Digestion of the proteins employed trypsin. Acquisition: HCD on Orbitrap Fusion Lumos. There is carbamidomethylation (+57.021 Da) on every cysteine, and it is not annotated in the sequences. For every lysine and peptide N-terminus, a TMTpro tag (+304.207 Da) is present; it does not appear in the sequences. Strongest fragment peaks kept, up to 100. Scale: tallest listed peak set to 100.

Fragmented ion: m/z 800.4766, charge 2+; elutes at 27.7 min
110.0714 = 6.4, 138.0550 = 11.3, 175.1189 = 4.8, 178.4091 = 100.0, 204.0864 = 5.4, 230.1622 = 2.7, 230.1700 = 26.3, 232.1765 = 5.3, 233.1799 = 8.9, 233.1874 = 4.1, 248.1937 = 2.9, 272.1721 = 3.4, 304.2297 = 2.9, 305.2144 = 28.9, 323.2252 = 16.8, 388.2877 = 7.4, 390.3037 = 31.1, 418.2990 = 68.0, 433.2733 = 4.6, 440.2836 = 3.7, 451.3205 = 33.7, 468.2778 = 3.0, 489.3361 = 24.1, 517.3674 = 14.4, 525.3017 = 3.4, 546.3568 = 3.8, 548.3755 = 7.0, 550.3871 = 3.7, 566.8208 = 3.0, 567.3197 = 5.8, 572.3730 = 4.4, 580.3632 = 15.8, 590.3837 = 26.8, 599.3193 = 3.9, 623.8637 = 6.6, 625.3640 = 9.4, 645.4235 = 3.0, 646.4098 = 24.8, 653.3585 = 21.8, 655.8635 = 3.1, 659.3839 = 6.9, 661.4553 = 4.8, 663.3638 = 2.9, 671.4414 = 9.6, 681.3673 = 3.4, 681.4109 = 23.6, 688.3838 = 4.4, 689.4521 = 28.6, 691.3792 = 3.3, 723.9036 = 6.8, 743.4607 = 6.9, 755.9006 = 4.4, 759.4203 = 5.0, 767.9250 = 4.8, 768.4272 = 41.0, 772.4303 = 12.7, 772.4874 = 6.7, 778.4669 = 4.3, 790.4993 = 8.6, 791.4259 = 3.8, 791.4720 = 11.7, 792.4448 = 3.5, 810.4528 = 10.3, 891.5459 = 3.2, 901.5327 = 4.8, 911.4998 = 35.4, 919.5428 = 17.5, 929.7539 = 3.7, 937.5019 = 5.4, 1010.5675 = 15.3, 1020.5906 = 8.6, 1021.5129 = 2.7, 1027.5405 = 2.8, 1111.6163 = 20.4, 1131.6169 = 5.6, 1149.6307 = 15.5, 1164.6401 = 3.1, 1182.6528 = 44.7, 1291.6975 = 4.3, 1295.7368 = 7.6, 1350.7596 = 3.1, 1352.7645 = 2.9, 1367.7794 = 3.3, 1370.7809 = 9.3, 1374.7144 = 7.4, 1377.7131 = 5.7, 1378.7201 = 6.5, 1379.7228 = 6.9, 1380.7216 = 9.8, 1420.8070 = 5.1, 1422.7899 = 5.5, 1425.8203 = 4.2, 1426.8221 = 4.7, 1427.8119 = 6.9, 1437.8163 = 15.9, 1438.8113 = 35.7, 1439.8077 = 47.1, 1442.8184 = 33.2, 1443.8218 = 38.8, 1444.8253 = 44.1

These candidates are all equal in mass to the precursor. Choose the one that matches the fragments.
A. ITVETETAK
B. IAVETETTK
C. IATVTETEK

Candidate C, IATVTETEK.

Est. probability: 0.99
Interpreted peaks: 451.3205 = y1, 580.3632 = y2, 681.4109 = y3, 810.4528 = y4, 911.4998 = y5, 1010.5675 = y6, 1111.6163 = y7, 1182.6528 = y8, 418.2990 = b1, 489.3361 = b2, 590.3837 = b3, 689.4521 = b4, 790.4993 = b5, 919.5428 = b6, 1020.5906 = b7, 1149.6307 = b8, 792.4448 = y4-18, 1164.6401 = y8-18, 572.3730 = b3-18, 671.4414 = b4-18, 772.4874 = b5-18, 901.5327 = b6-18, 1131.6169 = b8-18, 390.3037 = a1, 661.4553 = a4, 891.5459 = a6, 791.4720 = prec-18(2+), 305.2144 = whole tag